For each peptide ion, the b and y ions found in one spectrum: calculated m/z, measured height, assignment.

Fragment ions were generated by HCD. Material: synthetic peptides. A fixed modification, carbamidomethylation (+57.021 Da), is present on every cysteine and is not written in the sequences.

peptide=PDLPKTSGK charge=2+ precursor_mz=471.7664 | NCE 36
[147.113, 526] <y1>
[213.087, 999] <b2>
[291.166, 158] <y3>
[392.214, 210] <y4>
[617.362, 897] <y6>
[730.446, 162] <y7>

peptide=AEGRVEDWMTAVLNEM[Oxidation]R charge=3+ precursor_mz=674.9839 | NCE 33
[175.119, 260] <y1>
[201.087, 62] <b2>
[322.154, 153] <y2>
[451.197, 80] <y3>
[472.217, 192] <b8(2+)>
[537.737, 51] <b9(2+)>
[565.240, 708] <y4>
[588.261, 167] <b10(2+)>
[623.780, 57] <b11(2+)>
[642.321, 141] <b6>
[678.324, 999] <y5>
[757.348, 988] <b7>
[777.392, 575] <y6>
[848.429, 464] <y7>
[943.427, 785] <b8>
[949.477, 334] <y8>
[1074.467, 305] <b9>
[1175.515, 70] <b10>
[1246.552, 321] <b11>

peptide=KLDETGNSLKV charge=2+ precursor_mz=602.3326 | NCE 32
[118.086, 49] <y1>
[242.186, 379] <b2>
[246.181, 999] <y2>
[357.213, 133] <b3>
[359.265, 98] <y3>
[423.204, 103] <b8(2+)>
[446.297, 117] <y4>
[587.304, 68] <b5>
[617.362, 172] <y6>
[644.325, 76] <b6>
[718.409, 265] <y7>
[758.368, 272] <b7>
[845.400, 674] <b8>
[847.452, 207] <y8>
[958.484, 994] <b9>
[962.479, 910] <y9>
[1075.563, 606] <y10>